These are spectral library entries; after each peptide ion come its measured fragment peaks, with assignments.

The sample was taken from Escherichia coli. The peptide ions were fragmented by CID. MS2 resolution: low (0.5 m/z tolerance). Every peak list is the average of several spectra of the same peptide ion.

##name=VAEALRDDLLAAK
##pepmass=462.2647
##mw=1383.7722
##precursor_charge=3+
759.40, 1.4
758.30, 2.9
645.40, 2.7
644.50, 5.8
643.60, 49.5 "y12^2"
608.80, 11.6
608.00, 100.0 "y11^2"
599.10, 2.7 "y11-H2O^2"
554.30, 1.5
544.40, 2.0
543.40, 16.1 "y10^2"
515.40, 1.1
507.90, 6.1 "y9^2"
498.20, 2.8
470.30, 1.1
408.40, 1.5
407.30, 4.9
385.20, 1.9
300.20, 1.0
260.30, 1.3
244.20, 2.3
171.10, 3.0 "b2"
147.20, 1.1
143.10, 1.9
Reliability: 99%

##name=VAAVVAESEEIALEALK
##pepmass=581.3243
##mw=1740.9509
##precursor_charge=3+
1170.40, 12.7 "b12 13C"
1169.30, 25.3 "b12"
1099.30, 5.6 "b11 13C"
1098.30, 12.0 "b11"
999.30, 5.9
987.40, 12.9
986.30, 36.9 "b10 13C"
985.30, 90.1 "b10"
887.40, 8.3 "y8 13C"
886.30, 15.5 "y8"
856.20, 6.4 "b9"
799.30, 11.9
798.40, 51.5 "b16^2"
787.00, 22.6
786.20, 29.6 "y15^2"
778.00, 5.5
777.40, 5.8 "y15-H2O^2"
758.40, 13.6 "y7 13C"
757.40, 32.0 "y7"
742.80, 13.5
741.90, 81.0 "b15^2"
730.30, 5.5
709.30, 6.2 "b8-H2O"
706.90, 10.7
706.40, 36.1 "b14^2"
702.40, 9.3
701.30, 19.2 "y13^2"
659.30, 6.4
652.60, 7.4
651.90, 10.6 "y12^2"
646.40, 5.6
645.40, 35.2 "y6 13C"
644.30, 100.0 "y6"
642.50, 15.5
641.50, 23.1
640.10, 22.2 "b7"
574.40, 5.5 "y5 13C"
573.30, 58.6 "y5"
570.30, 6.4
569.30, 6.5
564.60, 5.6
555.40, 7.0
551.80, 12.2 "y10^2"
551.00, 6.8
549.60, 12.7 "b11^2"
546.10, 11.7
542.50, 6.5
541.60, 5.7
541.00, 6.6
512.20, 6.5 "b6 13C"
511.20, 15.7 "b6"
498.20, 5.6
493.10, 6.3
461.30, 8.2 "y4 13C"
460.20, 73.9 "y4"
441.20, 7.1
440.00, 24.5 "b5"
412.20, 8.7 "a5"
379.20, 9.9 "y7^2"
346.20, 7.5
341.20, 12.1 "b4"
331.20, 18.8 "y3"
313.20, 6.8
260.30, 6.8
Reliability: 99%

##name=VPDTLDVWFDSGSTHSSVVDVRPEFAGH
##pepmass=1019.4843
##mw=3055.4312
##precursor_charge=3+
1504.60, 9.0
1452.40, 15.5
1451.20, 9.8 "b27^2"
1431.70, 14.6
1430.80, 19.5 "y26^2"
1406.80, 16.7
1405.60, 10.5
1400.70, 8.0
1374.50, 9.1
1373.50, 8.1 "y25^2"
1323.80, 12.5
1322.80, 14.7 "y24^2"
1313.70, 12.7 "b24^2 or y24-H2O^2"
1312.70, 8.3 "y12"
1267.80, 10.1
1267.00, 31.0
1265.90, 26.3 "y23^2"
1219.30, 9.6
1209.70, 15.3
1208.70, 37.0 "y22^2"
1200.40, 11.4
1192.60, 7.9
1188.40, 11.1 "b10"
1160.20, 53.3
1159.20, 95.2 "y21^2"
1150.90, 12.4
1150.20, 11.6
1127.70, 8.1 "y10 13C"
1126.50, 17.8 "y10"
1074.30, 10.6
1073.30, 32.8 "b20^2 or b9"
1067.10, 11.9
1066.20, 30.2 "y20^2"
1007.90, 8.6
1005.50, 9.4
1004.40, 11.3
1001.90, 21.3
993.30, 15.0
992.60, 35.0 "y19^2"
987.80, 23.6
986.70, 58.2 "y27^3"
984.70, 13.1
984.10, 14.8
980.80, 19.3
974.40, 14.7
966.20, 9.6 "b18^2"
957.70, 14.1
956.70, 8.0 "b18-H2O^2"
954.50, 15.7
935.70, 18.1
935.10, 37.1 "y18^2"
926.10, 14.5
914.50, 10.2
913.50, 40.4 "y8 13C"
912.40, 100.0 "y8"
908.00, 12.1
891.70, 10.3 "y17^2"
882.70, 9.6
814.30, 8.9 "y7 13C"
813.40, 16.6 "y7"
775.50, 10.5
657.20, 10.8 "y6"
641.30, 13.7 "b6"
542.30, 9.5
Reliability: 99%

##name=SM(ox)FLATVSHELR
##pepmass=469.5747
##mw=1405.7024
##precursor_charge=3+
912.50, 2.0 "y8"
885.50, 1.2
841.40, 2.4 "y7"
740.50, 2.2 "y6"
660.40, 1.6
646.20, 1.4
642.30, 1.7 "y5 13C"
641.30, 5.7 "y5"
614.20, 1.0
601.50, 1.6
597.40, 1.6
596.60, 1.8
587.80, 8.3
587.00, 100.0 "y10^2"
582.10, 1.3
578.10, 3.6
561.00, 1.2
559.90, 4.8
555.30, 2.9
554.20, 2.5 "y4"
521.90, 1.1
515.60, 1.0
514.30, 1.8
513.30, 18.2 "y9^2"
504.40, 1.3
495.40, 1.5
443.10, 1.0
442.30, 6.8
441.10, 4.0
436.30, 1.6
435.50, 2.3
434.20, 6.2
433.60, 3.2
430.60, 2.2
428.10, 4.6
425.20, 1.9
421.50, 2.8 "y7^2"
420.60, 1.9
417.40, 2.4
416.40, 1.1
415.60, 1.2
412.90, 1.8
409.90, 1.0
390.50, 1.2
382.10, 4.1 "b3"
371.00, 2.0
364.30, 1.1
340.30, 1.0
321.40, 1.8
320.10, 1.0
318.30, 1.2
306.30, 1.4
295.10, 1.2
288.30, 2.5 "y2"
277.90, 2.0
235.10, 3.5 "b2"
233.20, 1.1
218.00, 1.6
200.10, 1.7
175.10, 4.7 "y1"
171.10, 2.0
154.00, 2.8
Reliability: 99%

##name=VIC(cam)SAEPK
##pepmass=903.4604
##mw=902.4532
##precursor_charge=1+
886.40, 26.3
885.40, 67.4 "p-H2O"
868.30, 8.0
867.50, 7.3
812.40, 23.2
757.30, 7.7 "b7"
692.30, 16.3 "y6 13C"
691.30, 55.8 "y6"
674.50, 8.3
661.20, 18.7 "b6 13C"
660.30, 100.0 "b6"
643.40, 10.9 "b6-H2O 13C"
642.30, 40.0 "b6-H2O"
632.30, 29.9 "a6"
624.20, 13.0
616.20, 9.8
615.30, 38.2
614.60, 11.4
597.30, 10.3
569.30, 8.3
561.20, 16.4
552.30, 8.9
551.30, 38.5
548.20, 10.8
547.10, 56.5
543.30, 13.0
533.30, 8.8
532.20, 9.1
531.20, 40.7 "y5 or b5"
530.10, 8.8
529.20, 24.9
519.20, 8.3
516.20, 17.7
513.20, 17.4 "b5-H2O"
511.20, 8.2
503.10, 9.0
502.20, 8.3
500.10, 17.5
484.10, 9.9
483.30, 7.3
482.20, 25.2
480.10, 8.2
457.30, 7.1
456.20, 10.9
448.20, 39.6
444.20, 10.2 "y4"
439.10, 9.8
438.20, 20.8
430.10, 16.2
420.10, 9.3
418.10, 8.8
413.00, 7.4
387.20, 16.7
385.10, 8.1
373.20, 20.1 "b3 or y3"
369.10, 27.1
356.30, 7.9
355.30, 41.5
353.20, 8.0
339.20, 7.7
324.10, 7.3
319.20, 20.7
301.20, 12.5
300.20, 7.1
Reliability: 99%